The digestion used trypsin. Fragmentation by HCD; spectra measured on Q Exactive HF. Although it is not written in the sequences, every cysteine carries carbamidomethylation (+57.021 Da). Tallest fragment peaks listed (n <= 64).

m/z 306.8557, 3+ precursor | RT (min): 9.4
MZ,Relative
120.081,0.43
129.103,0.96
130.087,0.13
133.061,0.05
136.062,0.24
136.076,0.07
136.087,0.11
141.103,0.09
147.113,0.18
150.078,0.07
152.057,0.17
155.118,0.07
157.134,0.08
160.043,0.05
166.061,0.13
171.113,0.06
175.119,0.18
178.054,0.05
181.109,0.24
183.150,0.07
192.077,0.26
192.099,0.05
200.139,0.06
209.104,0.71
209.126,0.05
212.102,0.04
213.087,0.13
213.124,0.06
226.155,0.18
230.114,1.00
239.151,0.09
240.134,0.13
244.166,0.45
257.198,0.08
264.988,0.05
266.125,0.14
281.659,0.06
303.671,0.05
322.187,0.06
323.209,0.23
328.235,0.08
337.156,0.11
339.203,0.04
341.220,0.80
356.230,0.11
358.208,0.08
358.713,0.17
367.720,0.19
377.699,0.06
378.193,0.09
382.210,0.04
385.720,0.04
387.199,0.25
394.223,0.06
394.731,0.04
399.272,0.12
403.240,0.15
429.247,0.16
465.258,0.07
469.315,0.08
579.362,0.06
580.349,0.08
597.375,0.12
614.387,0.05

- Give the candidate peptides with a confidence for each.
  LAHQKPPK
Confidence in the match: secure

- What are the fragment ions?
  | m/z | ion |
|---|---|
| 147.113 | y1 |
| 244.166 | y2 |
| 341.220 | y3 |
| 171.113 | y3++ |
| 469.315 | y4 |
| 597.375 | y5 |
| 367.720 | y6++ |
| 403.240 | y7++ |
| 322.187 | b3 |
| 129.103 | y1-H2O |
| 130.087 | y1-NH3 |
| 226.155 | y2-H2O |
| 323.209 | y3-H2O |
| 580.349 | y5-NH3 |
| 157.134 | a2 |
| 394.223 | internal HQK |
| 465.258 | internal AHQK |